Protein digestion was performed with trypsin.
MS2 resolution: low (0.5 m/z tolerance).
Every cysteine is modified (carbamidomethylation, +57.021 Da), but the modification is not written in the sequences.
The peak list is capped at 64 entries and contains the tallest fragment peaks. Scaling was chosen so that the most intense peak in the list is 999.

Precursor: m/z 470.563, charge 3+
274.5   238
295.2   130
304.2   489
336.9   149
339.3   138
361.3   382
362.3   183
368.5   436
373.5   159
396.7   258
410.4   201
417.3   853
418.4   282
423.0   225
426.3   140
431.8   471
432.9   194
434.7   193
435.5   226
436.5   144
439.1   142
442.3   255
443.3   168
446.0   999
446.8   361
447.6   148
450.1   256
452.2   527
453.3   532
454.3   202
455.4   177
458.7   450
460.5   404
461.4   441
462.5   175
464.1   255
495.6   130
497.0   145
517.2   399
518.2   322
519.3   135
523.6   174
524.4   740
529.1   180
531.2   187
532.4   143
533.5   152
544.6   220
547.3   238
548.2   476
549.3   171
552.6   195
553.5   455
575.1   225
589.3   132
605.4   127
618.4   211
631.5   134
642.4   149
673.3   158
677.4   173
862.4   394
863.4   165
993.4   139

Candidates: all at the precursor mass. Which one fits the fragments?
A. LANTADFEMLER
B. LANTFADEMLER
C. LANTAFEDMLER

B
Matched b and y ions by option: 8 for A, 12 for B and 8 for C.

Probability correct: 0.99
Ion assignments: 304.2 [y2+], 339.3 [y5++], 396.7 [y6++], 417.3 [y3+], 418.4 [y3+ iso1], 431.8 [b8++], 547.3 [b5+], 548.2 [y4+], 549.3 [y4+ iso1], 553.5 [b10++], 618.4 [b6+], 677.4 [y5+], 862.4 [b8+], 993.4 [b9+]